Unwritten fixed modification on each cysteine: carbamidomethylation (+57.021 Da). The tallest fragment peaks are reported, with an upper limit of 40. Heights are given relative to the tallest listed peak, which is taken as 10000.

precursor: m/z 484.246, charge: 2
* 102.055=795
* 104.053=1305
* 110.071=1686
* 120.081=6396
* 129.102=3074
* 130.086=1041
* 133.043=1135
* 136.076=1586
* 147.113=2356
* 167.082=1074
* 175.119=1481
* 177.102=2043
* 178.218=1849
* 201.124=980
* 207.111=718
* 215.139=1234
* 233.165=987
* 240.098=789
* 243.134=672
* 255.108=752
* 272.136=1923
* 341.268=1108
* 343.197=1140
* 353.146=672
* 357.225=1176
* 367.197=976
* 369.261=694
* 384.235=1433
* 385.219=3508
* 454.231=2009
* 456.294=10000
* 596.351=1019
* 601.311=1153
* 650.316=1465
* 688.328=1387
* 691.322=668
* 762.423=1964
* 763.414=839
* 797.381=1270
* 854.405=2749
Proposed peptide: LGFGSYVD[-18.0106]K
Confidence in the match: fairly high
Chemical formula: C46H66N10O13 | Theoretical neutral mass: 966.4811 Da | Explained intensity: 30% | Bonds covered: 5 of 8 | Protein match: Integrin beta-8 (ITGB8, P26012)
Ions assigned:
* 102.055=795 "?"
* 104.053=1305 "?"
* 110.071=1686 "?"
* 120.081=6396 "immonium F"
* 129.102=3074 "y1-H2O"
* 130.086=1041 "y1-NH3"
* 133.043=1135 "?"
* 136.076=1586 "immonium Y"
* 147.113=2356 "y1"
* 167.082=1074 "?"
* 175.119=1481 "?"
* 177.102=2043 "?"
* 178.218=1849 "?"
* 201.124=980 "?"
* 207.111=718 "?"
* 215.139=1234 "?"
* 233.165=987 "?"
* 240.098=789 "?"
* 243.134=672 "?"
* 255.108=752 "?"
* 272.136=1923 "?"
* 341.268=1108 "?"
* 343.197=1140 "y3"
* 353.146=672 "?"
* 357.225=1176 "?"
* 367.197=976 "?"
* 369.261=694 "?"
* 384.235=1433 "?"
* 385.219=3508 "?"
* 454.231=2009 "?"
* 456.294=10000 "?"
* 596.351=1019 "?"
* 601.311=1153 "?"
* 650.316=1465 "y6"
* 688.328=1387 "?"
* 691.322=668 "?"
* 762.423=1964 "?"
* 763.414=839 "?"
* 797.381=1270 "y7"
* 854.405=2749 "y8"

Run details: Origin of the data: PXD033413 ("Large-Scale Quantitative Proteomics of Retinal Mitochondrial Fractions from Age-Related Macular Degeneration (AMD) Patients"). The biological material was derived from Homo sapiens. Sample details: material: retinal pigment epithelium, organelle-enriched fraction; clinical group: no AMD (Minnesota Grading System stage 1). Protease for the digest: trypsin. MS used: Orbitrap Fusion Lumos.